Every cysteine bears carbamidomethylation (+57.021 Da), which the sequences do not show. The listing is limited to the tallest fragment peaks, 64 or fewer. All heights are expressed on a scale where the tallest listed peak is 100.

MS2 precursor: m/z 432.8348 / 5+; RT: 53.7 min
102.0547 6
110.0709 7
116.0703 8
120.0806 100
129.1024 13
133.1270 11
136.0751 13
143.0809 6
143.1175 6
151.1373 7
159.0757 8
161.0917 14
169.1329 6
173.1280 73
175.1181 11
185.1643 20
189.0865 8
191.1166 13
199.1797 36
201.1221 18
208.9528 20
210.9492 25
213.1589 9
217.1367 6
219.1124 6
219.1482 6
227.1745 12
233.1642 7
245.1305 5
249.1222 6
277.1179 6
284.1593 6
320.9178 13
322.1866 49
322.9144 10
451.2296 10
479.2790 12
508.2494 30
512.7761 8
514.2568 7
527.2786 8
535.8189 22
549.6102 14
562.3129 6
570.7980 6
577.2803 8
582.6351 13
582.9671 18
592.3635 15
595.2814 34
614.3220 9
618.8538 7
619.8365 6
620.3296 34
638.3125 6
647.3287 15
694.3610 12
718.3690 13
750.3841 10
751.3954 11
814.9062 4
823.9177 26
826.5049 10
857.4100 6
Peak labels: 102.0547 is imm(E); 120.0806 is imm(F); 136.0751 is imm(Y); 161.0917 is a2; 173.1280 is internal-SI-CO; 175.1181 is y1; 185.1643 is internal-LV-CO; 189.0865 is b2; 199.1797 is internal-IL-CO; 201.1221 is internal-SI; 213.1589 is internal-LV; 227.1745 is internal-IL; 249.1222 is internal-EF-CO; 277.1179 is internal-EF; 284.1593 is b3-H2O; 322.1866 is y2; 451.2296 is y3; 508.2494 is y4; 549.6102 is y13+++; 582.6351 is y14+++; 582.9671 is y14+++ iso1; 595.2814 is y5; 620.3296 is y15+++; 750.3841 is y12++; 814.9062 is y13-H2O++; 823.9177 is y13++; 857.4100 is y7
Putative IDs:
#1 TSILVFKDRDKYVSGEFR, probability 0.99
Elemental formula: C98H154N26O29
Calculated mass: 2159.1375 Da
Error: +0.1 ppm
Share of listed intensity explained: 62%
Bond coverage: 11 of 17
Taxon: Homo sapiens
Residues the ladder does not order: T1-S2, K7-K11, Y12-V13

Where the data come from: Sample species: Homo sapiens. Experimental condition: extract: whole proteome; method: triplex SILAC (light/medium/heavy), basic reversed-phase fractionation, Q Exactive; silac mix: light lenalidomide 1 uM, medium lenalidomide 10 uM, heavy DMSO; fraction: 14. Peptides were produced with trypsin as the protease. Tandem mass spectra were obtained by HCD.